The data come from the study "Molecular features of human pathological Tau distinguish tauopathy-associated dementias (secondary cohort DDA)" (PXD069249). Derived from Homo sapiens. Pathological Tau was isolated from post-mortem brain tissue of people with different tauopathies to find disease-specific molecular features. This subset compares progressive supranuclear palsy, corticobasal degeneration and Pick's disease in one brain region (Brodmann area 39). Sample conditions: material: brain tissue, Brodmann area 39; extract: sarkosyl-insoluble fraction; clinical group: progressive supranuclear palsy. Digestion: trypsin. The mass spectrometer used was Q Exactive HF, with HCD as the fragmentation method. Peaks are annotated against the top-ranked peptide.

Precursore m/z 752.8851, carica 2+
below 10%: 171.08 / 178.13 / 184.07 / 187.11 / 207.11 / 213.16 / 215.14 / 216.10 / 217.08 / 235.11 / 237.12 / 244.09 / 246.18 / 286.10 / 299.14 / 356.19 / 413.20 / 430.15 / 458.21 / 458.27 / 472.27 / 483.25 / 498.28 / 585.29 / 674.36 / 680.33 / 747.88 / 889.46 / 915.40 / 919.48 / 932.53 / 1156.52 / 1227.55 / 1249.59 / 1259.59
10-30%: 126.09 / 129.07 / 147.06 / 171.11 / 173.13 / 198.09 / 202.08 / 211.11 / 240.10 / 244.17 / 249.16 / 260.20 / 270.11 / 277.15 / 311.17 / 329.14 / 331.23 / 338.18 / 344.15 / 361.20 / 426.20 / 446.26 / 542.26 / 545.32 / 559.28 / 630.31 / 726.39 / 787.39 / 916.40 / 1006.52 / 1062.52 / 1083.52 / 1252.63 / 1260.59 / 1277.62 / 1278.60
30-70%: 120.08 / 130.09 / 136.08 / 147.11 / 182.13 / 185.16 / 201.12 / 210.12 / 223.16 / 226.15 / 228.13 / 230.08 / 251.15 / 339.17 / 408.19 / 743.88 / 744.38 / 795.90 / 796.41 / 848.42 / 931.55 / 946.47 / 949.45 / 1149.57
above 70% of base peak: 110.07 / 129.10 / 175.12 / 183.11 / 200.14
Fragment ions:
y1 +K: 147.11
y2 +L: 260.20
y3 +A: 331.23
y4 +D: 446.26
y5 +V: 545.32
y6 +E: 674.36
y7 +C(pam): 848.42
y8 +T: 949.45
y9 +L: 1062.52
y10 +S: 1149.57
y11 +Q: 1277.62
b2 +QV: 228.13
b3 +Q: 356.19
y1-H2O: 129.10
y1-NH3: 130.09
y11-NH3: 1260.59
y11-H2O++: 630.31
y12-NH3++: 680.33
b2-H2O: 210.12
b2-NH3: 211.11
b3-H2O: 338.18
b3-NH3: 339.17
b4-NH3: 426.20
b10-H2O: 1156.52
b11-H2O: 1227.55
a2: 200.14
prec-H2O++: 743.88
prec-NH3++: 744.38
Top candidate: QVQSLTC(pam)EVDALK 90%
Formula: C63H109N17O23S; Error: -3.1 ppm; Intensity explained: 36%; Taxon: Homo sapiens